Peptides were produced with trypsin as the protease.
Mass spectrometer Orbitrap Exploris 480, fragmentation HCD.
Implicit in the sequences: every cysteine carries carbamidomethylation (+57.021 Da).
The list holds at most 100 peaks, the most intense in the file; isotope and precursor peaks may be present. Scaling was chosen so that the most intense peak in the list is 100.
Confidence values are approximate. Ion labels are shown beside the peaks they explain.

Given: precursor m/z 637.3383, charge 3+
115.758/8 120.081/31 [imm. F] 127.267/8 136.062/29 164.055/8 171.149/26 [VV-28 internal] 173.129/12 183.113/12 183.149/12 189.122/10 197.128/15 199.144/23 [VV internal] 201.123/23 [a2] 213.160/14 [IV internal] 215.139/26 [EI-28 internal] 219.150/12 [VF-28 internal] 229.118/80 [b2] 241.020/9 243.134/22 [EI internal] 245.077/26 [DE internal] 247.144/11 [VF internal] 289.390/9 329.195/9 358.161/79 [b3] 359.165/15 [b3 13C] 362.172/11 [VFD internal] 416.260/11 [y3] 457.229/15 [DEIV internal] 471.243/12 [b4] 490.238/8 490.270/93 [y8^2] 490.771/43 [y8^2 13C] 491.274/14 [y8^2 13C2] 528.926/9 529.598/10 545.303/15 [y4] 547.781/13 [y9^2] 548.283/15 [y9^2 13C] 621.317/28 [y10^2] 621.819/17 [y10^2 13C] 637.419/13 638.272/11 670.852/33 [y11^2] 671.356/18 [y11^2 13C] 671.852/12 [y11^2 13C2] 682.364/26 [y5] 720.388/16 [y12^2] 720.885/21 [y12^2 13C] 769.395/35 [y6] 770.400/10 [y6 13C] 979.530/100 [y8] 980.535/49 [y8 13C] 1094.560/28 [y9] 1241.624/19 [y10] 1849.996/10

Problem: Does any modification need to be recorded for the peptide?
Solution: No modifications to list.

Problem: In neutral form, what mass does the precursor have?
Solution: The neutral mass is 1908.993 Da, from (m/z − 1.00728) × 3.

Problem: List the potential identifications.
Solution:
#1 LDEIVVFDPLSHEQLR (0.99)

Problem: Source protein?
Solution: Clp R domain-containing protein (HID58_073225, A0ABQ7Z6X0, Brassica napus), residues 776 to 791; number of other genes with the same peptide: 3.

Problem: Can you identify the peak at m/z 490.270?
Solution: The ion at m/z 490.270 is y8^2, corresponding to the last 8 residues (PLSHEQLR), charge 2+.

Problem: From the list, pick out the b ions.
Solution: b2, b3 and b4.

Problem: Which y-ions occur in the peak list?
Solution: y3, y4, y5, y6, y8, y9, y10, y11 and y12.